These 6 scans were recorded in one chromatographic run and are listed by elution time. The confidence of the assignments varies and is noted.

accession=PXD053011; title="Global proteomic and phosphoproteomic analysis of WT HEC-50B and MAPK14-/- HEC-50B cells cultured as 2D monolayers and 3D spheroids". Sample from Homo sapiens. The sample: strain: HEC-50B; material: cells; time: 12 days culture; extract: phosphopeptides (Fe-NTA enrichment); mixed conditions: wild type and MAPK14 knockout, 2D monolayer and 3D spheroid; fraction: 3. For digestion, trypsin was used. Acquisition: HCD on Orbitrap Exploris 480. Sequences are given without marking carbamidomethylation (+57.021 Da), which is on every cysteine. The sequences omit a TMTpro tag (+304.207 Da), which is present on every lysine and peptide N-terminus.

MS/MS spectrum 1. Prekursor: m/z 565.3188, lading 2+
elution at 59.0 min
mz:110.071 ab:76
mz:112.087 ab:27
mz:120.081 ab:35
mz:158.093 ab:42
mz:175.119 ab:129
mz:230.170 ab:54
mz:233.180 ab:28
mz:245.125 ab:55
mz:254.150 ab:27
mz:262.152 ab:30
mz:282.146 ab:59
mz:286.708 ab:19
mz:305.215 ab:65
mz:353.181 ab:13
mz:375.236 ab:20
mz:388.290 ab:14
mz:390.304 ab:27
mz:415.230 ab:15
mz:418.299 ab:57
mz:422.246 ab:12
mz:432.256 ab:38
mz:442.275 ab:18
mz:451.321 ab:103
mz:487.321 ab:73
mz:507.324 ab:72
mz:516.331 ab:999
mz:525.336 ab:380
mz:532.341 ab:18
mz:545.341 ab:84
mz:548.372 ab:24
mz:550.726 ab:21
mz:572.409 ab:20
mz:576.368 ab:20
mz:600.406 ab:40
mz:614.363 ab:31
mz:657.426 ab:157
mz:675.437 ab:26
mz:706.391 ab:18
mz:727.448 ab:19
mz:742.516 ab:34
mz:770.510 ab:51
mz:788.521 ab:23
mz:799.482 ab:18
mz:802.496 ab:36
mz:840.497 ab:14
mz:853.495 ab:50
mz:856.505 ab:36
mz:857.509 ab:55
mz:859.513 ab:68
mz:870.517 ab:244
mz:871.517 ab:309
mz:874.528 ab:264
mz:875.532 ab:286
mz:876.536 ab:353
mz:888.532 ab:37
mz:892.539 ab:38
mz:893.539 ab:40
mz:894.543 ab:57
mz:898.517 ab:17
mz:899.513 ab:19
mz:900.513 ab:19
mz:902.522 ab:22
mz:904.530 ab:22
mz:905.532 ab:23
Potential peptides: {"LS(ph)LGLSR": "90%", "IS(ph)LGISR": "10%"}
I/L variants: identical fragment masses.
Modifications: phosphorylation on S2 | Calculated mass: 1128.6229 Da | Bond coverage: 6 of 6 | Observed mass: 1128.623 Da
Identified fragments, assuming the first:
mz:110.071 ab:76 ?
mz:112.087 ab:27 R-NH3 immonium
mz:120.081 ab:35 ?
mz:158.093 ab:42 y1-NH3
mz:175.119 ab:129 y1
mz:230.170 ab:54 ?
mz:233.180 ab:28 ?
mz:245.125 ab:55 y2-NH3
mz:254.150 ab:27 ?
mz:262.152 ab:30 y2
mz:282.146 ab:59 ?
mz:286.708 ab:19 ?
mz:305.215 ab:65 tag ion
mz:353.181 ab:13 ?
mz:375.236 ab:20 y3
mz:388.290 ab:14 ?
mz:390.304 ab:27 a1
mz:415.230 ab:15 y4-NH3
mz:418.299 ab:57 b1
mz:422.246 ab:12 ?
mz:432.256 ab:38 y4
mz:442.275 ab:18 ?
mz:451.321 ab:103 ?
mz:487.321 ab:73 b2-H3PO4
mz:507.324 ab:72 ?
mz:516.331 ab:999 prec-H3PO4^2
mz:525.336 ab:380 ?
mz:532.341 ab:18 ?
mz:545.341 ab:84 y5
mz:548.372 ab:24 ?
mz:550.726 ab:21 ?
mz:572.409 ab:20 ?
mz:576.368 ab:20 ?
mz:600.406 ab:40 b3-H3PO4
mz:614.363 ab:31 y6-H3PO4
mz:657.426 ab:157 b4-H3PO4
mz:675.437 ab:26 ?
mz:706.391 ab:18 ?
mz:727.448 ab:19 ?
mz:742.516 ab:34 ?
mz:770.510 ab:51 b5-H3PO4
mz:788.521 ab:23 ?
mz:799.482 ab:18 ?
mz:802.496 ab:36 ?
mz:840.497 ab:14 ?
mz:853.495 ab:50 ?
mz:856.505 ab:36 ?
mz:857.509 ab:55 ?
mz:859.513 ab:68 ?
mz:870.517 ab:244 ?
mz:871.517 ab:309 ?
mz:874.528 ab:264 ?
mz:875.532 ab:286 ?
mz:876.536 ab:353 ?
mz:888.532 ab:37 ?
mz:892.539 ab:38 ?
mz:893.539 ab:40 ?
mz:894.543 ab:57 ?
mz:898.517 ab:17 ?
mz:899.513 ab:19 ?
mz:900.513 ab:19 ?
mz:902.522 ab:22 ?
mz:904.530 ab:22 ?
mz:905.532 ab:23 ?

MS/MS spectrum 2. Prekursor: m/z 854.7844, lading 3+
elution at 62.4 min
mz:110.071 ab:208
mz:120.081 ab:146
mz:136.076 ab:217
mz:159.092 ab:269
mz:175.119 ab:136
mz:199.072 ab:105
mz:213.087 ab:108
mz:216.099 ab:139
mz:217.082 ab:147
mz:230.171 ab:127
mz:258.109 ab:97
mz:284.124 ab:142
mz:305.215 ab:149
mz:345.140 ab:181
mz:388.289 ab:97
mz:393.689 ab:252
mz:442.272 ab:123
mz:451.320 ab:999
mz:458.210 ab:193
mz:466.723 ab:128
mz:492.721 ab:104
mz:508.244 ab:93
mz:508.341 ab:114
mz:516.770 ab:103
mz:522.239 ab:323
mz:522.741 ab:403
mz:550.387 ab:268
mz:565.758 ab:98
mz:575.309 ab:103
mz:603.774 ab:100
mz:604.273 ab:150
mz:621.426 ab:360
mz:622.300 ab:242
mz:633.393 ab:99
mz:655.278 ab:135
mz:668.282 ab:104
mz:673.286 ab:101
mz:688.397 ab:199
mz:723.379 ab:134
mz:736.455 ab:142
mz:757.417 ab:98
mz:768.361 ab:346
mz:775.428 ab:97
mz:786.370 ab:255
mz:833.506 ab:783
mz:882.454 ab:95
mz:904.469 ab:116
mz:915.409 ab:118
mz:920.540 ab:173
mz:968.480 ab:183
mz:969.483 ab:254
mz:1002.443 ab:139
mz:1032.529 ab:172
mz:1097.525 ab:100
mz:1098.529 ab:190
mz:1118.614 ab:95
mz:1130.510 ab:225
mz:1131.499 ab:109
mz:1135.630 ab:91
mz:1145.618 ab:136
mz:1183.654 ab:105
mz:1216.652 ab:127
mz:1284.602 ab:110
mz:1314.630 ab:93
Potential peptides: {"S(ph)NSLSEQLAINTSPDAVK": "95%"}
Modifications: phosphorylation on S1 | Calculated mass: 2561.3235 Da | Bond coverage: 12 of 17 | Observed mass: 2561.331 Da
Identified fragments:
mz:110.071 ab:208 ?
mz:120.081 ab:146 ?
mz:136.076 ab:217 ?
mz:159.092 ab:269 ?
mz:175.119 ab:136 ?
mz:199.072 ab:105 internal-SE-H2O
mz:213.087 ab:108 internal-PD
mz:216.099 ab:139 internal-NT
mz:217.082 ab:147 internal-SE
mz:230.171 ab:127 ?
mz:258.109 ab:97 internal-EQ
mz:284.124 ab:142 internal-PDA
mz:305.215 ab:149 tag ion
mz:345.140 ab:181 internal-SEQ
mz:388.289 ab:97 ?
mz:393.689 ab:252 ?
mz:442.272 ab:123 ?
mz:451.320 ab:999 y1
mz:458.210 ab:193 ?
mz:466.723 ab:128 ?
mz:492.721 ab:104 ?
mz:508.244 ab:93 ?
mz:508.341 ab:114 ?
mz:516.770 ab:103 ?
mz:522.239 ab:323 ?
mz:522.741 ab:403 ?
mz:550.387 ab:268 y2
mz:565.758 ab:98 ?
mz:575.309 ab:103 b3-H3PO4
mz:603.774 ab:100 ?
mz:604.273 ab:150 ?
mz:621.426 ab:360 y3
mz:622.300 ab:242 ?
mz:633.393 ab:99 ?
mz:655.278 ab:135 b3-H2O
mz:668.282 ab:104 ?
mz:673.286 ab:101 b3
mz:688.397 ab:199 b4-H3PO4
mz:723.379 ab:134 ?
mz:736.455 ab:142 y4
mz:757.417 ab:98 ?
mz:768.361 ab:346 b4-H2O
mz:775.428 ab:97 b5-H3PO4
mz:786.370 ab:255 b4
mz:833.506 ab:783 y5
mz:882.454 ab:95 ?
mz:904.469 ab:116 b6-H3PO4
mz:915.409 ab:118 ?
mz:920.540 ab:173 y6
mz:968.480 ab:183 ?
mz:969.483 ab:254 ?
mz:1002.443 ab:139 b6
mz:1032.529 ab:172 b7-H3PO4
mz:1097.525 ab:100 ?
mz:1098.529 ab:190 ?
mz:1118.614 ab:95 y8-NH3
mz:1130.510 ab:225 b7
mz:1131.499 ab:109 ?
mz:1135.630 ab:91 y8
mz:1145.618 ab:136 b8-H3PO4
mz:1183.654 ab:105 ?
mz:1216.652 ab:127 b9-H3PO4
mz:1284.602 ab:110 ?
mz:1314.630 ab:93 b9

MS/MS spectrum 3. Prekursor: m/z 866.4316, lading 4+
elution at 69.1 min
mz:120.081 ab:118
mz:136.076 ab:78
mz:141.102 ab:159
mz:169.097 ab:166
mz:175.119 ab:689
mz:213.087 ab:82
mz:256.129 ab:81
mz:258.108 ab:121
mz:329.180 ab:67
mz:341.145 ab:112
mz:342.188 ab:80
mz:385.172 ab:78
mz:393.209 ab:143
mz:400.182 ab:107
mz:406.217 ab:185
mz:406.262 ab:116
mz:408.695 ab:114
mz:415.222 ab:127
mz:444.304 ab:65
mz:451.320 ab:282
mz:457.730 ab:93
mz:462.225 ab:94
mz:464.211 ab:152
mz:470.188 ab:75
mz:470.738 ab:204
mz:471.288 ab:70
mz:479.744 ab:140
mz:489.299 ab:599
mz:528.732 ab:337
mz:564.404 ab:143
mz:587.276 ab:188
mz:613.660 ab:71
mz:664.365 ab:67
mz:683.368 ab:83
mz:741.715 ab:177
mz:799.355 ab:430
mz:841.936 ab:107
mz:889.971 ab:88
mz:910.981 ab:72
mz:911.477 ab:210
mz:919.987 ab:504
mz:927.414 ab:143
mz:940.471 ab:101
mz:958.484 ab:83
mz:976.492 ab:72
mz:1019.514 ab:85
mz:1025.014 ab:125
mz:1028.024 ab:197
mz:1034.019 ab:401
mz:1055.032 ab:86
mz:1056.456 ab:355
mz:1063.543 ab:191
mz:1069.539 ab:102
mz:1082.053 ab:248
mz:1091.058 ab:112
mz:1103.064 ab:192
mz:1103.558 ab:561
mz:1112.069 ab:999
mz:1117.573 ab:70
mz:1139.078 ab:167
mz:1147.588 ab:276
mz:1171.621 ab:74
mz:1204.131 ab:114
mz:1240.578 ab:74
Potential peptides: {"TT(ph)PDQELAPASEPVWERPWSVEEIRR": "98%"}
Modifications: phosphorylation on T2 | Calculated mass: 3461.6941 Da | Bond coverage: 14 of 25 | Observed mass: 3461.697 Da
Identified fragments:
mz:120.081 ab:118 ?
mz:136.076 ab:78 ?
mz:141.102 ab:159 internal-AP-CO
mz:169.097 ab:166 internal-AP
mz:175.119 ab:689 y1
mz:213.087 ab:82 internal-PD
mz:256.129 ab:81 internal-PAS
mz:258.108 ab:121 internal-QE
mz:329.180 ab:67 ?
mz:341.145 ab:112 internal-PDQ
mz:342.188 ab:80 ?
mz:385.172 ab:78 internal-PASE
mz:393.209 ab:143 ?
mz:400.182 ab:107 ?
mz:406.217 ab:185 ?
mz:406.262 ab:116 b1
mz:408.695 ab:114 ?
mz:415.222 ab:127 ?
mz:444.304 ab:65 y3
mz:451.320 ab:282 ?
mz:457.730 ab:93 ?
mz:462.225 ab:94 ?
mz:464.211 ab:152 ?
mz:470.188 ab:75 internal-PDQE
mz:470.738 ab:204 ?
mz:471.288 ab:70 ?
mz:479.744 ab:140 ?
mz:489.299 ab:599 b2-H3PO4
mz:528.732 ab:337 ?
mz:564.404 ab:143 ?
mz:587.276 ab:188 b2
mz:613.660 ab:71 y14^3
mz:664.365 ab:67 y10^2
mz:683.368 ab:83 ?
mz:741.715 ab:177 y18^3
mz:799.355 ab:430 b4
mz:841.936 ab:107 prec-H3PO4^4
mz:889.971 ab:88 ?
mz:910.981 ab:72 y14-H2O^2
mz:911.477 ab:210 y14-NH3^2
mz:919.987 ab:504 y14^2
mz:927.414 ab:143 b5
mz:940.471 ab:101 ?
mz:958.484 ab:83 b6-H3PO4
mz:976.492 ab:72 ?
mz:1019.514 ab:85 y16-NH3^2
mz:1025.014 ab:125 ?
mz:1028.024 ab:197 y16^2
mz:1034.019 ab:401 ?
mz:1055.032 ab:86 y17-NH3^2
mz:1056.456 ab:355 b6
mz:1063.543 ab:191 y17^2
mz:1069.539 ab:102 ?
mz:1082.053 ab:248 ?
mz:1091.058 ab:112 ?
mz:1103.064 ab:192 y18-H2O^2
mz:1103.558 ab:561 y18-NH3^2
mz:1112.069 ab:999 y18^2
mz:1117.573 ab:70 ?
mz:1139.078 ab:167 y19-NH3^2
mz:1147.588 ab:276 y19^2
mz:1171.621 ab:74 y9
mz:1204.131 ab:114 y20^2
mz:1240.578 ab:74 b8

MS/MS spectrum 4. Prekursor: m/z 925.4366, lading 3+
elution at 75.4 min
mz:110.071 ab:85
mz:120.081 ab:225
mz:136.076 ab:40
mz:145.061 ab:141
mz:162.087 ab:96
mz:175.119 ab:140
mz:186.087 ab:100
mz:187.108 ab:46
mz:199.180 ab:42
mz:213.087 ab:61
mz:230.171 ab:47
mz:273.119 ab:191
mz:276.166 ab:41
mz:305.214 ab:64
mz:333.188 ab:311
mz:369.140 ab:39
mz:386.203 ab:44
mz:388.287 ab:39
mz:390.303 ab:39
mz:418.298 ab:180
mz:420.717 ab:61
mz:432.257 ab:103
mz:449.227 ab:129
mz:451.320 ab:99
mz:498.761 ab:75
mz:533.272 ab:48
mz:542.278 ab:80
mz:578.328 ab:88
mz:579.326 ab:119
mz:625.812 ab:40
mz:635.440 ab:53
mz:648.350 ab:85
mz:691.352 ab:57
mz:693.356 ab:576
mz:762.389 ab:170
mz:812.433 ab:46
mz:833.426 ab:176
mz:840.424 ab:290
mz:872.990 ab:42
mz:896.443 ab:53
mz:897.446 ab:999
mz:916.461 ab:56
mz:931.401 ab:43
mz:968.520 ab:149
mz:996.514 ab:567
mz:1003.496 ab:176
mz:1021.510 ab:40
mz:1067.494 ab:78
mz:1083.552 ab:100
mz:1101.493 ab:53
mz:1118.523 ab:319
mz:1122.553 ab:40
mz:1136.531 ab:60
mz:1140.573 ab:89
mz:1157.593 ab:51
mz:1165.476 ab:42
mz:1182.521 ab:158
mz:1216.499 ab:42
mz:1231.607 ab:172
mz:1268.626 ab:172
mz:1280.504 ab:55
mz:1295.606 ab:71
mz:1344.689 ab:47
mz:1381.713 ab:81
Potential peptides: {"LCDFGVSGQLIDSM(ox)ANS(ph)FVGTR": "99%"}
Modifications: oxidation on M14 and phosphorylation on S17 | Calculated mass: 2773.2777 Da | Bond coverage: 18 of 21 | Observed mass: 2773.288 Da
Identified fragments:
mz:110.071 ab:85 ?
mz:120.081 ab:225 F immonium
mz:136.076 ab:40 ?
mz:145.061 ab:141 internal-SG
mz:162.087 ab:96 ?
mz:175.119 ab:140 y1
mz:186.087 ab:100 internal-GQ
mz:187.108 ab:46 internal-VS
mz:199.180 ab:42 ?
mz:213.087 ab:61 ?
mz:230.171 ab:47 ?
mz:273.119 ab:191 internal-SGQ
mz:276.166 ab:41 y2
mz:305.214 ab:64 tag ion
mz:333.188 ab:311 y3
mz:369.140 ab:39 ?
mz:386.203 ab:44 internal-SGQL
mz:388.287 ab:39 ?
mz:390.303 ab:39 a1
mz:418.298 ab:180 b1
mz:420.717 ab:61 ?
mz:432.257 ab:103 y4
mz:449.227 ab:129 ?
mz:451.320 ab:99 ?
mz:498.761 ab:75 ?
mz:533.272 ab:48 ?
mz:542.278 ab:80 ?
mz:578.328 ab:88 b2
mz:579.326 ab:119 y5
mz:625.812 ab:40 ?
mz:635.440 ab:53 ?
mz:648.350 ab:85 y6-H3PO4
mz:691.352 ab:57 ?
mz:693.356 ab:576 b3
mz:762.389 ab:170 y7-H3PO4
mz:812.433 ab:46 a4
mz:833.426 ab:176 y8-H3PO4
mz:840.424 ab:290 b4
mz:872.990 ab:42 ?
mz:896.443 ab:53 ?
mz:897.446 ab:999 b5
mz:916.461 ab:56 ?
mz:931.401 ab:43 y8
mz:968.520 ab:149 a6
mz:996.514 ab:567 b6
mz:1003.496 ab:176 ?
mz:1021.510 ab:40 ?
mz:1067.494 ab:78 y10-H3PO4
mz:1083.552 ab:100 b7
mz:1101.493 ab:53 ?
mz:1118.523 ab:319 ?
mz:1122.553 ab:40 b8-H2O
mz:1136.531 ab:60 ?
mz:1140.573 ab:89 b8
mz:1157.593 ab:51 ?
mz:1165.476 ab:42 y10
mz:1182.521 ab:158 y11-H3PO4
mz:1216.499 ab:42 y11-CH4SO
mz:1231.607 ab:172 ?
mz:1268.626 ab:172 b9
mz:1280.504 ab:55 y11
mz:1295.606 ab:71 y12-H3PO4
mz:1344.689 ab:47 ?
mz:1381.713 ab:81 b10

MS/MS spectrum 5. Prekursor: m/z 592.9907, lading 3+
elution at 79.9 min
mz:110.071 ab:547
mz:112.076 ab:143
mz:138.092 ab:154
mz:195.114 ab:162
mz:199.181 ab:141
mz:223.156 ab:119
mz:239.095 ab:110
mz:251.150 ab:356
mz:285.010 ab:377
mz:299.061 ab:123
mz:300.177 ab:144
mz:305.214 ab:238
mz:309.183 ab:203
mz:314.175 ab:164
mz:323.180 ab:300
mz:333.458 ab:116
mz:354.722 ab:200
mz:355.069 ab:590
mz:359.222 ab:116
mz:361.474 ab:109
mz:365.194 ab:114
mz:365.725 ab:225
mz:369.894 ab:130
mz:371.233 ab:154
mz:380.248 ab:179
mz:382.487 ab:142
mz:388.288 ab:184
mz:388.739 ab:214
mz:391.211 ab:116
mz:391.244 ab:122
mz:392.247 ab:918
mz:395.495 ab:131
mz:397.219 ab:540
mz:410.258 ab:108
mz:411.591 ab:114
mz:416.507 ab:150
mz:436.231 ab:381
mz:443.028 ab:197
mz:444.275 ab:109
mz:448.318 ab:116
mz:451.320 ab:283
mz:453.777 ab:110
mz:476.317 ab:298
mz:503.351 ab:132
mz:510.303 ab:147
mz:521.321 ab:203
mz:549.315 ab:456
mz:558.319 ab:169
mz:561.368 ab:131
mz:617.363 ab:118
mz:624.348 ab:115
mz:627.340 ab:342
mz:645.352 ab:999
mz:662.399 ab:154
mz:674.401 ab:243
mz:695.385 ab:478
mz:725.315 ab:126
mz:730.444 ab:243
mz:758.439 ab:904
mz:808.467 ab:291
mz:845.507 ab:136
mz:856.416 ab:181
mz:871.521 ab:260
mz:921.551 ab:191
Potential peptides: {"SPS(ph)SLLIANLHLQ": "75%", "SPSS(ph)LLIANLHLQ": "20%"}
Positional isomers that this scan does not fully resolve.
Observed mass: 1775.950 Da
Identified fragments, assuming the first:
mz:110.071 ab:547 H immonium
mz:112.076 ab:143 ?
mz:138.092 ab:154 ?
mz:195.114 ab:162 ?
mz:199.181 ab:141 ?
mz:223.156 ab:119 ?
mz:239.095 ab:110 ?
mz:251.150 ab:356 ?
mz:285.010 ab:377 ?
mz:299.061 ab:123 ?
mz:300.177 ab:144 ?
mz:305.214 ab:238 tag ion
mz:309.183 ab:203 ?
mz:314.175 ab:164 ?
mz:323.180 ab:300 ?
mz:333.458 ab:116 ?
mz:354.722 ab:200 ?
mz:355.069 ab:590 ?
mz:359.222 ab:116 ?
mz:361.474 ab:109 ?
mz:365.194 ab:114 internal-NLH
mz:365.725 ab:225 ?
mz:369.894 ab:130 ?
mz:371.233 ab:154 ?
mz:380.248 ab:179 ?
mz:382.487 ab:142 ?
mz:388.288 ab:184 ?
mz:388.739 ab:214 ?
mz:391.211 ab:116 ?
mz:391.244 ab:122 ?
mz:392.247 ab:918 b1
mz:395.495 ab:131 ?
mz:397.219 ab:540 y3
mz:410.258 ab:108 ?
mz:411.591 ab:114 ?
mz:416.507 ab:150 ?
mz:436.231 ab:381 internal-ANLH
mz:443.028 ab:197 ?
mz:444.275 ab:109 ?
mz:448.318 ab:116 ?
mz:451.320 ab:283 ?
mz:453.777 ab:110 ?
mz:476.317 ab:298 ?
mz:503.351 ab:132 ?
mz:510.303 ab:147 y4
mz:521.321 ab:203 ?
mz:549.315 ab:456 ?
mz:558.319 ab:169 b3-H3PO4
mz:561.368 ab:131 ?
mz:617.363 ab:118 ?
mz:624.348 ab:115 y5
mz:627.340 ab:342 ?
mz:645.352 ab:999 b4-H3PO4
mz:662.399 ab:154 ?
mz:674.401 ab:243 ?
mz:695.385 ab:478 y6
mz:725.315 ab:126 b4-H2O
mz:730.444 ab:243 ?
mz:758.439 ab:904 b5-H3PO4
mz:808.467 ab:291 y7
mz:845.507 ab:136 ?
mz:856.416 ab:181 b5
mz:871.521 ab:260 b6-H3PO4
mz:921.551 ab:191 y8

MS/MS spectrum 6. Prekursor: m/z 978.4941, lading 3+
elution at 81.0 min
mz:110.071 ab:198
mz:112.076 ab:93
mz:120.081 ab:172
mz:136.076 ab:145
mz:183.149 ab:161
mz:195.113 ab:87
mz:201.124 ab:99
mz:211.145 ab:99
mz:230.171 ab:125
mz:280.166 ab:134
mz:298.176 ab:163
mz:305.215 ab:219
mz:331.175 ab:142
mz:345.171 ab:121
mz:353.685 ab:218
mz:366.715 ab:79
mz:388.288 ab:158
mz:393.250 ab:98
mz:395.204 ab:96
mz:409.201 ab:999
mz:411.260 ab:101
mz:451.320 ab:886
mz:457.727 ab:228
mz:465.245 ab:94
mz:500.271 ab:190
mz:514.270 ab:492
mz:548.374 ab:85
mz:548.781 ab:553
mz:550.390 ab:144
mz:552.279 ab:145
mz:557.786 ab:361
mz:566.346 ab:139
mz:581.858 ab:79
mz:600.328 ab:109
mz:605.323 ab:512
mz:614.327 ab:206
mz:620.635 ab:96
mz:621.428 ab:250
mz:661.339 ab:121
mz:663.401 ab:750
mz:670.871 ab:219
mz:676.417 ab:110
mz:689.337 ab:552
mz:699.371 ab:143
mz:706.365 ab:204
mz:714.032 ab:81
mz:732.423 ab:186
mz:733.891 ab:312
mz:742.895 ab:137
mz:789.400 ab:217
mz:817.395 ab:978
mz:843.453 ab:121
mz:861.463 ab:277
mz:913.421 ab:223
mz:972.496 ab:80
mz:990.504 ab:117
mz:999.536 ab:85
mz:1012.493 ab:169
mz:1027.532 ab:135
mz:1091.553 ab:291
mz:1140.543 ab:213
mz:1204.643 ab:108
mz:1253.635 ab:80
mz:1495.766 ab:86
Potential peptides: {"CSHQPISLLGSFLTEES(ph)PDK": "99%"}
Modifications: phosphorylation on S17 | Calculated mass: 2932.4539 Da | Bond coverage: 13 of 19 | Observed mass: 2932.460 Da
Identified fragments:
mz:110.071 ab:198 H immonium
mz:112.076 ab:93 ?
mz:120.081 ab:172 F immonium
mz:136.076 ab:145 ?
mz:183.149 ab:161 internal-PI-CO
mz:195.113 ab:87 ?
mz:201.124 ab:99 internal-IS
mz:211.145 ab:99 internal-PI
mz:230.171 ab:125 ?
mz:280.166 ab:134 internal-PIS-H2O
mz:298.176 ab:163 internal-PIS
mz:305.215 ab:219 tag ion
mz:331.175 ab:142 ?
mz:345.171 ab:121 b3^2
mz:353.685 ab:218 ?
mz:366.715 ab:79 y4-H3PO4^2
mz:388.288 ab:158 ?
mz:393.250 ab:98 ?
mz:395.204 ab:96 ?
mz:409.201 ab:999 b4^2
mz:411.260 ab:101 internal-PISL
mz:451.320 ab:886 y1
mz:457.727 ab:228 b5^2
mz:465.245 ab:94 b1
mz:500.271 ab:190 ?
mz:514.270 ab:492 b6^2
mz:548.374 ab:85 ?
mz:548.781 ab:553 b7-H2O^2
mz:550.390 ab:144 ?
mz:552.279 ab:145 b2
mz:557.786 ab:361 b7^2
mz:566.346 ab:139 y2
mz:581.858 ab:79 ?
mz:600.328 ab:109 ?
mz:605.323 ab:512 b8-H2O^2
mz:614.327 ab:206 b8^2
mz:620.635 ab:96 ?
mz:621.428 ab:250 ?
mz:661.339 ab:121 a3
mz:663.401 ab:750 y3
mz:670.871 ab:219 b9^2
mz:676.417 ab:110 ?
mz:689.337 ab:552 b3
mz:699.371 ab:143 ?
mz:706.365 ab:204 ?
mz:714.032 ab:81 ?
mz:732.423 ab:186 y4-H3PO4
mz:733.891 ab:312 b11-H2O^2
mz:742.895 ab:137 b11^2
mz:789.400 ab:217 a4
mz:817.395 ab:978 b4
mz:843.453 ab:121 ?
mz:861.463 ab:277 y5-H3PO4
mz:913.421 ab:223 ?
mz:972.496 ab:80 prec-H2O^3
mz:990.504 ab:117 y6-H3PO4
mz:999.536 ab:85 a6
mz:1012.493 ab:169 ?
mz:1027.532 ab:135 b6
mz:1091.553 ab:291 y7-H3PO4
mz:1140.543 ab:213 ?
mz:1204.643 ab:108 y8-H3PO4
mz:1253.635 ab:80 ?
mz:1495.766 ab:86 y11-H3PO4